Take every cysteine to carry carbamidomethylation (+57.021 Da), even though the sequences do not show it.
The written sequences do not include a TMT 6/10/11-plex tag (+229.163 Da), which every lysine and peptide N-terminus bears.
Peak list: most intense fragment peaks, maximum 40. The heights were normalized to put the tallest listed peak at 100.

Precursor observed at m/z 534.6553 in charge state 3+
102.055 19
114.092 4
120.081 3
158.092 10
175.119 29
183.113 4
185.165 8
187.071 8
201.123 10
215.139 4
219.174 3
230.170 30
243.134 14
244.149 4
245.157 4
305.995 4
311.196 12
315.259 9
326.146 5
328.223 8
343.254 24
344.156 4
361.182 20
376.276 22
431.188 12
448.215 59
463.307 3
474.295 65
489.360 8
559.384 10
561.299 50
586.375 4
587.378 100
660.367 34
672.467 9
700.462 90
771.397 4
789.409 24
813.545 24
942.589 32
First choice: LMLLLEVISGER [confident, 99%]
Calculated monoisotopic mass: 1600.9425 Da
Mass error: +1.0 ppm
Matched intensity: 88%
Interpreted peaks:
587.378,b3
700.462,b4
474.295,b2
448.215,y4
561.299,y5
660.367,y6
942.589,b6
230.170,whole tag
175.119,y1
343.254,b1
789.409,y7
813.545,b5
361.182,y3
102.055,immonium E
243.134,int. LE
431.188,y4-NH3
158.092,y1-NH3
201.123,int. IS
559.384,a3
672.467,a4
315.259,a1
187.071,int. GE
771.397,y7-H2O
215.139,int. LE-CO
344.156,y3-NH3
183.113,int. IS-H2O

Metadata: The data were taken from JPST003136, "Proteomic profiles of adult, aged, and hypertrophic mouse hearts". Organism(s): Mus musculus. Conditions of this sample: strain: C57BL/6J; material: heart left ventricle. The proteins were cleaved with trypsin. MS/MS on Q Exactive, fragmentation by HCD.